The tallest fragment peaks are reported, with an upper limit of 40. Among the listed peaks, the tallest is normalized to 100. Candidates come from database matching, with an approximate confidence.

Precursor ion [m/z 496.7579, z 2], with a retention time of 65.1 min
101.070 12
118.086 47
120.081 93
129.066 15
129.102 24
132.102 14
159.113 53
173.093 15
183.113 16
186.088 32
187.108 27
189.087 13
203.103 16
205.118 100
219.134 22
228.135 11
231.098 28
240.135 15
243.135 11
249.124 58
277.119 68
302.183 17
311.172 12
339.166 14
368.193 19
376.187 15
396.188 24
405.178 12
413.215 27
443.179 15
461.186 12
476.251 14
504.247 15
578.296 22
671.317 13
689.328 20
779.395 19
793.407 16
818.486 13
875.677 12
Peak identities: 118.086 [y1]; 205.118 [y2]; 277.119 [b2]; 376.187 [b3]; 504.247 [b5]; 689.328 [b7]; 187.108 [y2-H2O]; 671.317 [b7-H2O]; 249.124 [a2]; 476.251 [a5]; 129.066 [GA internal]; 186.088 [GQ internal]; 228.135 [QV internal]; 101.070 [Imm-Q]; 120.081 [Imm-F]
Assignment: FEVGAGQVSV (confident, 99%)
Chemical formula: C44H69N11O15
Theoretical neutral mass: 991.4975 Da
Share of listed intensity explained: 54%
Bond coverage: 6 of 9
From protein: SEC23-interacting protein (SEC23IP, Q9Y6Y8)
Protein positions: 765-774
Species: Homo sapiens

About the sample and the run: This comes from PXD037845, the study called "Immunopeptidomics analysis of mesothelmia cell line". Derived from Homo sapiens. The samples were not digested with a protease. Note that the instrument was Orbitrap Fusion.